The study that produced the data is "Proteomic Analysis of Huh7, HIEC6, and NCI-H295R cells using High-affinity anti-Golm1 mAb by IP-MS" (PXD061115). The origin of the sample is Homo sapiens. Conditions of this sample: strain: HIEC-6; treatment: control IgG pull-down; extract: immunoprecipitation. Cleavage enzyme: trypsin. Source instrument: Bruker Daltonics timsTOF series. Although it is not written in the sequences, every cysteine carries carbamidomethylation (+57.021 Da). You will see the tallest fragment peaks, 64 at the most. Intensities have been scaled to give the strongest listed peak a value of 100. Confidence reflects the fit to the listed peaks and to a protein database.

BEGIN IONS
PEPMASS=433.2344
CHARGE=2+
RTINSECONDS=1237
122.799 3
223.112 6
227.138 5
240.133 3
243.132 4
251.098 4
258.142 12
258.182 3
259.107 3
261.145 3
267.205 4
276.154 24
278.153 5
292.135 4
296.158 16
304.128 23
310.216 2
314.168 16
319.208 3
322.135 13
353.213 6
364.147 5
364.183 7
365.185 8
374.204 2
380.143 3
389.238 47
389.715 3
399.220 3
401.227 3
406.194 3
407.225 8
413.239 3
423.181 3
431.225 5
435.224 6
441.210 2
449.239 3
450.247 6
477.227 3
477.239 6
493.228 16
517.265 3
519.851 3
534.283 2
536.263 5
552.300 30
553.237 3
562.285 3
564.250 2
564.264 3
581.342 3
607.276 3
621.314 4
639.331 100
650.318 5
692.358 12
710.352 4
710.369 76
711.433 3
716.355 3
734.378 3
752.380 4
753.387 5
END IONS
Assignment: (ac)-LASYLEK (prob. 90%)
Mods: acetylation on the N-terminus
Calculated mass: 864.4593 Da
Explained intensity: 70%
Cleavages seen: 5 of 6
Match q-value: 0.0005
Precursor neutral mass: 864.454 Da
Order not fixed by the main ion series: E6-K7
Identified fragments:
  276.154 y2
  389.238 y3
  552.300 y4
  639.331 y5
  710.369 y6
  227.138 b2
  314.168 b3
  258.142 y2-H2O
  692.358 y6-H2O
  296.158 b3-H2O
  243.132 int LE
  304.128 int ASY-H2O
  322.135 int ASY
  364.183 int SYL
  406.194 int YLE
  435.224 int ASYL
  493.228 int SYLE